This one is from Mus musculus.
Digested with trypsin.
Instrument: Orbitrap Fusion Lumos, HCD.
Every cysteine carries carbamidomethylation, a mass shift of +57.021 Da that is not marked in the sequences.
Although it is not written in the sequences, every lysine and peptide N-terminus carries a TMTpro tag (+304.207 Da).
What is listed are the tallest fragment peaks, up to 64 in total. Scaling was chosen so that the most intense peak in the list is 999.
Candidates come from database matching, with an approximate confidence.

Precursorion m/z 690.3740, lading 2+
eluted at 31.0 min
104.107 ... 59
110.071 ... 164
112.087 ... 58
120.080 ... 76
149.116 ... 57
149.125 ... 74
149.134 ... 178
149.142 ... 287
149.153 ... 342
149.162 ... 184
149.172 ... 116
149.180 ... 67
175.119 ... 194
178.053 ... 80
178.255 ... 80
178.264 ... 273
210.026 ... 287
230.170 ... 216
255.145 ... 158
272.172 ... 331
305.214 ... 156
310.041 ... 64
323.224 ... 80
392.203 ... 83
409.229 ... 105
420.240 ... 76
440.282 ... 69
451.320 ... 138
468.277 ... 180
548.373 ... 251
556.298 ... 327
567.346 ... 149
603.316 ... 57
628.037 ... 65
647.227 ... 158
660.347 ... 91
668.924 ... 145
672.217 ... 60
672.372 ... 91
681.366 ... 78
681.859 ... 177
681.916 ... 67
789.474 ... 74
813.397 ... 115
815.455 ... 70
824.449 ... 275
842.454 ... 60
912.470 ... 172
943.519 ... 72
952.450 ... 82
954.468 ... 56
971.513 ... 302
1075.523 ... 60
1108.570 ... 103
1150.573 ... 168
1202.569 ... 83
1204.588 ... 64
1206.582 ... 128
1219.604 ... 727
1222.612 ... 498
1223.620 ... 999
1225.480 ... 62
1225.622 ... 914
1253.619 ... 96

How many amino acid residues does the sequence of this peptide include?
Residue count: 8.

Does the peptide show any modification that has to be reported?
No, nothing to report.

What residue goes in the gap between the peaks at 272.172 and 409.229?
The distance between the peaks is 137.057, which fits the residue mass of histidine (H), 137.059.

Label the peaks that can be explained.
175.12 → y1 +R
272.17 → y2 +P
409.23 → y3 +H
556.30 → y4 +F
813.40 → y6 +QE
912.47 → y7 +V
468.28 → b1 +Y
567.35 → b2 +V
824.45 → b4 +QE
971.51 → b5 +F
1108.57 → b6 +H
603.32 → b7^2+ +P
255.15 → y2-NH3
392.20 → y3-NH3
440.28 → a1
943.52 → a5
681.37 → parent-H2O^2+
681.86 → parent-NH3^2+
110.07 → immonium H
112.09 → immonium R-NH3
120.08 → immonium F
305.21 → cleaved tag

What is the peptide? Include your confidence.
1. YVQEFHPR	99%